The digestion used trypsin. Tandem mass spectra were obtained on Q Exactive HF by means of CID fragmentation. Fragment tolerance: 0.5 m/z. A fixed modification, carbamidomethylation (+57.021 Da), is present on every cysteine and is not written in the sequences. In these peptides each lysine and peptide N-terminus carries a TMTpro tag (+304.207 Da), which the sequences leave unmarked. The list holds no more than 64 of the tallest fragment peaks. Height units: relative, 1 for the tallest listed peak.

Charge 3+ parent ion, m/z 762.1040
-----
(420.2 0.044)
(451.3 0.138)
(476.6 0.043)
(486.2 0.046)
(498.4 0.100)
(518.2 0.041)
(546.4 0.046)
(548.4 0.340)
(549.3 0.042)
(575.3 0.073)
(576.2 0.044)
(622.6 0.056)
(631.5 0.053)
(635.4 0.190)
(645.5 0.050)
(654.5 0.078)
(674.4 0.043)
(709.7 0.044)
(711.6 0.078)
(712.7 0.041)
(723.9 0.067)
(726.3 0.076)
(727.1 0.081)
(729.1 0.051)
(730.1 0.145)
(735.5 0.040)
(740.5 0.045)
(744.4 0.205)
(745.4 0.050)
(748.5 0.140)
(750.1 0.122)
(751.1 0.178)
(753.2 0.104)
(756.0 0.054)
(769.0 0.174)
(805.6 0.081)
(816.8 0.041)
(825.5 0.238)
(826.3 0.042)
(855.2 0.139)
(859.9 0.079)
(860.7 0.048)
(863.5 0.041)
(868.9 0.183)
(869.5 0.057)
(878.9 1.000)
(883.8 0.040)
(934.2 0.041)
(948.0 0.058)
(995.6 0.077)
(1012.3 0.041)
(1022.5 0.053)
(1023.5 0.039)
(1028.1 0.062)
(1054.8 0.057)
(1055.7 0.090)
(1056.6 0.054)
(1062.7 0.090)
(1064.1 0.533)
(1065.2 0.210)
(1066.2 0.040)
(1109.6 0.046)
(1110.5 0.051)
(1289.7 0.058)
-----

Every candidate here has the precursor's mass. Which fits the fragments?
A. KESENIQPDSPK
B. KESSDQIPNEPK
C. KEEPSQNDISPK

The answer is C. Matched ions (b and y): 7 for A, 5 for B and 16 for C.

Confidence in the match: 99%
Matched peaks:
m/z 451.3: y1
m/z 498.4: b3(2+)
m/z 548.4: y2
m/z 549.3: y2 iso1
m/z 635.4: y3
m/z 654.5: b6(2+)
m/z 711.6: b7(2+)
m/z 748.5: y4
m/z 769.0: b8(2+)
m/z 825.5: b9(2+)
m/z 863.5: y5
m/z 868.9: b10(2+)
m/z 995.6: b3